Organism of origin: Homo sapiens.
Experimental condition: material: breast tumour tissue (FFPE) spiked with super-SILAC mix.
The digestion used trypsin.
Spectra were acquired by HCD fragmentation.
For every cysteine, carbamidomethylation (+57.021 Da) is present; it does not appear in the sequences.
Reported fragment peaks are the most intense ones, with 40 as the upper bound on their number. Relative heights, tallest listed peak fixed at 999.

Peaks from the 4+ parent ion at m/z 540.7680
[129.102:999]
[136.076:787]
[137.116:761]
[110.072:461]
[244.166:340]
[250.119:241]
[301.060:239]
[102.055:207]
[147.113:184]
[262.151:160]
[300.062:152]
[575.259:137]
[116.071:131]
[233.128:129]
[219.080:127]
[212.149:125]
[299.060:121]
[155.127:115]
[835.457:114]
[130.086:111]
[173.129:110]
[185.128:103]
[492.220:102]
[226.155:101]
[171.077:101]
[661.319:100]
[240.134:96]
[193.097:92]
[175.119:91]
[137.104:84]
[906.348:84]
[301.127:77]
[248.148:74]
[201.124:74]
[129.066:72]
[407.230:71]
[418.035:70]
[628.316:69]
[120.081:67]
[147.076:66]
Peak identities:
147.113	y(1)
244.166	y(2)
407.230	y(3)
575.259	y(9)(2+)
628.316	y(15)(3+)
129.102	y(1)-H2O
130.086	y(1)-NH3
226.155	y(2)-H2O
250.119	a(2)
102.055	imm. E
110.072	imm. H
136.076	imm. Y
Sequence: NYKGYEKKPYCNAHYPK, probable
PTMs: only the fixed ones
Precursor error: +7.9 ppm
Source protein: LIM and SH3 domain protein 1 (LASP1, Q14847)
Residues the ladder does not order: N1-Y2, K3-K8, P9-H14